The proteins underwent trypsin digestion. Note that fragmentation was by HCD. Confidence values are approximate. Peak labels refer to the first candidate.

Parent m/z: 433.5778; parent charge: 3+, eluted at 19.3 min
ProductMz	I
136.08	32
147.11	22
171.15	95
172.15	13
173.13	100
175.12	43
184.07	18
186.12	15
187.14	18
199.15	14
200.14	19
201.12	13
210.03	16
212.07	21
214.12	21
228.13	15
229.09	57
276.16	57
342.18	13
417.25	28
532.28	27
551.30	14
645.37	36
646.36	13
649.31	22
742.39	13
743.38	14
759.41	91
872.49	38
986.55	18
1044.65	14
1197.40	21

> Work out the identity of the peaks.
ion	m/z
y1	175.12
y3	417.25
y4	532.28
y5	645.37
y6	759.41
y7	872.49
y8	986.55
b2	199.15
y6-NH3	742.39
a2	171.15
internal-VN-CO	186.12
internal-NL-CO	200.14
internal-VN	214.12
internal-NL	228.13
internal-NN	229.09
internal-NNL	342.18
a2 13C	172.15

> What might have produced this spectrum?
{"VVNNLNIDNKR": 0.99}

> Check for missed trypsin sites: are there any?
1: after K10.

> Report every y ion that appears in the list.
y1, y3, y4, y5, y6, y7 and y8.